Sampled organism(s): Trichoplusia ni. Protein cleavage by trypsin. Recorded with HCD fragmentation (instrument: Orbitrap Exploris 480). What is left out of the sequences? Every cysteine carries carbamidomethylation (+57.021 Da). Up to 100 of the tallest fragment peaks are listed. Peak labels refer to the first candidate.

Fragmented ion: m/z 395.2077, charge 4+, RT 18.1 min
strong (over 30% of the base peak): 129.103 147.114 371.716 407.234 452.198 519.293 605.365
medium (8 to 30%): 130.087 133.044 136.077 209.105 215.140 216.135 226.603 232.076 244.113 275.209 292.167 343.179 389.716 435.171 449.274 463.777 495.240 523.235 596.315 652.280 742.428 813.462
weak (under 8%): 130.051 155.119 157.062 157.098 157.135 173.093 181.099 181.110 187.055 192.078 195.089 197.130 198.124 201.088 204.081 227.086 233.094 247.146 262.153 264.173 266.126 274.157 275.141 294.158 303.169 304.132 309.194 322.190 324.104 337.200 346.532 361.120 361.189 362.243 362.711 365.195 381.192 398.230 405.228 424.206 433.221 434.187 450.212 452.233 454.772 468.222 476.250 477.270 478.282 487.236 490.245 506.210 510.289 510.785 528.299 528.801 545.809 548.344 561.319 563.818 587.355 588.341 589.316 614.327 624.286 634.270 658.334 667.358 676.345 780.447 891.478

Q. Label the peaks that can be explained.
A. y(1)-H2O (129.103); y(1)-NH3 (130.087); immonium C(cam) (133.044); immonium Y (136.077); y(1) (147.114); int GV (157.098); int AE-CO (173.093); int AH-CO (181.110); int HG (195.089); int AE (201.088); int CA-CO (204.081); int AH (209.105); y(4)-H2O^2+ (216.135); b(3)^2+ (226.603); int CA (232.076); a(2) (264.173); int AHG (266.126); b(2)-H2O (274.157); b(2)-NH3 (275.141); y(2) (275.209); b(2) (292.167); int HGV (294.158); int SSK (303.169); int IAH (322.190); int YC (324.104); int CAE (361.120); y(3) (362.243); y(7)-H2O^2+ (362.711); int AHGV (365.195); y(7)^2+ (371.716); int HGVS (381.192); y(8)-H2O^2+ (398.230); y(8)^2+ (407.234); a(3) (424.206); b(3)-H2O (434.187); b(3)-NH3 (435.171); y(4) (449.274); b(3) (452.198); y(9)-H2O^2+ (454.772); y(9)^2+ (463.777); b(8)^2+ (487.236); a(4) (495.240); b(4)-NH3 (506.210); y(10)-H2O^2+ (519.293); b(4) (523.235); y(10)^2+ (528.299); y(10)^2+ isotope (528.801); y(5) (548.344); y(11)^2+ (563.818); y(6)-H2O (587.355); y(6)-NH3 (588.341); y(6) (605.365); a(5) (624.286); b(5)-H2O (634.270); b(5) (652.280); y(7) (742.428); y(8) (813.462)

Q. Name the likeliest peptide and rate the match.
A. KYCAEIAHGVSSKK
Conf.: 0.99

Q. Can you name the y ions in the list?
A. y1, y2, y3, y4, y5, y6, y7, y8, y9, y10 and y11.

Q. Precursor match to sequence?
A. The deviation from the calculated m/z of 395.2081 is -0.9 ppm.

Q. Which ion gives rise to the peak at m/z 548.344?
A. Peak m/z 548.344 -> y(5): the last 5 residues (VSSKK), charge 1+.